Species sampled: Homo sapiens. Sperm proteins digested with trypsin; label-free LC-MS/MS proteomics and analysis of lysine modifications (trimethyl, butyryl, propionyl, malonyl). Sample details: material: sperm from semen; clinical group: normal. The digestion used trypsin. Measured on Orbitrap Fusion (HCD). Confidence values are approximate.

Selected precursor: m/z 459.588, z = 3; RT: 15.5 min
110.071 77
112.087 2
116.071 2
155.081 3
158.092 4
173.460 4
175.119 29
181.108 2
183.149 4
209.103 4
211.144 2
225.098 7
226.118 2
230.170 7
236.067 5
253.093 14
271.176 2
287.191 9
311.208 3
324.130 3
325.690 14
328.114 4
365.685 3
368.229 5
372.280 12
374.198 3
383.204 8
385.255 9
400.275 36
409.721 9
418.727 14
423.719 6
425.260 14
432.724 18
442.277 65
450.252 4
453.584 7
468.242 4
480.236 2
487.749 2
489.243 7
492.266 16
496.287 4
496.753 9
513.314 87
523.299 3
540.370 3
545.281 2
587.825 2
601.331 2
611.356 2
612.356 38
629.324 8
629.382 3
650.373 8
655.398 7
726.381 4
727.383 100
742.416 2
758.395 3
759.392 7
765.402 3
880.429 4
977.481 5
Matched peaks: b(5) 727.383, y(5) 513.314, H immonium 110.071, y(4) 442.277, b(4) 612.356, b(2) 400.275, y(1) 175.119, b(6)++ 432.724, y(6)++ 325.690, int. DH 253.093, a(2) 372.280, b(1) 287.191, b(8)++ 496.753, y(3) 385.255, y(6) 650.373, y(7)++ 383.204, cleaved tag 230.170, int. DH-CO 225.098, y(9)++ 489.243, precursor-H2O+++ 453.584, b(6)-H2O++ 423.719, y(3)-NH3 368.229, y(9) 977.481, y(5)-NH3 496.287, int. HA 209.103, int. LP-CO 183.149, int. PDD 328.114, b(7)++ 468.242, y(1)-NH3 158.092, y(8) 880.429, int. DHA 324.130, y(7) 765.402, y(7)-H2O++ 374.198, int. GP 155.081, int. HA-CO 181.108, b(8)-H2O++ 487.749, int. AGP 226.118, R-NH3 immonium 112.087, y(9)-H2O++ 480.236, b(9)++ 545.281, int. LP 211.144, y(2)-NH3 271.176
First choice: (tmt)-GLPDDHAGPIR
Certainty: near certain, 99%
Theoretical neutral mass: 1375.7411 Da; Backbone bonds with an ion: 10 of 10; Protein match: Alanyl-tRNA editing protein Aarsd1 (AARSD1, Q9BTE6); Residues: 187-197; Observed mass: 1375.742 Da; Order taken from the database: none